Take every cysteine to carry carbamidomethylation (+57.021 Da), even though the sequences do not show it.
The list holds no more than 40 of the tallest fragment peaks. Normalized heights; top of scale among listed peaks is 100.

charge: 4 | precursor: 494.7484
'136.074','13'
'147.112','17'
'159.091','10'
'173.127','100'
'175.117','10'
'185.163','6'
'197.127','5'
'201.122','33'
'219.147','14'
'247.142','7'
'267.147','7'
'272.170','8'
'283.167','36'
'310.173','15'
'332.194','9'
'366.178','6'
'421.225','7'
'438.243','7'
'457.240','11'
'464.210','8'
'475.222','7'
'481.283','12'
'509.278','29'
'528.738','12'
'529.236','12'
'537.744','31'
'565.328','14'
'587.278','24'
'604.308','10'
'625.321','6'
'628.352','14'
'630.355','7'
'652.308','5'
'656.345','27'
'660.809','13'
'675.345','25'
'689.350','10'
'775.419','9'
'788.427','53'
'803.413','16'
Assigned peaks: 175.12: y1 | 272.17: y2 | 283.17: y4^2 | 366.18: int AFF | 438.24: b4 | 464.21: y7^2 | 481.28: a5 | 509.28: b5 | 528.74: y8-H2O^2 | 529.24: y8-NH3^2 | 537.74: y8^2 | 565.33: y4 | 587.28: y9^2 | 628.35: a6 | 656.35: b6 | 660.81: y10^2 | 775.42: a7 | 803.41: b7
Interpretation: RPPSAFFVFCSDHRPR
P(correct): 0.99
Mods: only the fixed ones; Precursor mass error: +0.5 ppm; Backbone bonds with an ion: 9 of 15; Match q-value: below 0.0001; Protein's organism: Sparus aurata; Neutral mass: 1974.964 Da; Order not shown by the fragments: R1-S4, C10-D12, H13-R14

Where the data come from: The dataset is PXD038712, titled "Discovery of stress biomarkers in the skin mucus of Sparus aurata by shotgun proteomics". This sample is of Sparus aurata origin. Sample conditions: material: skin mucus; treatment: repeated net-handling. Protease: trypsin. Measurements were performed with Q Exactive as the instrument.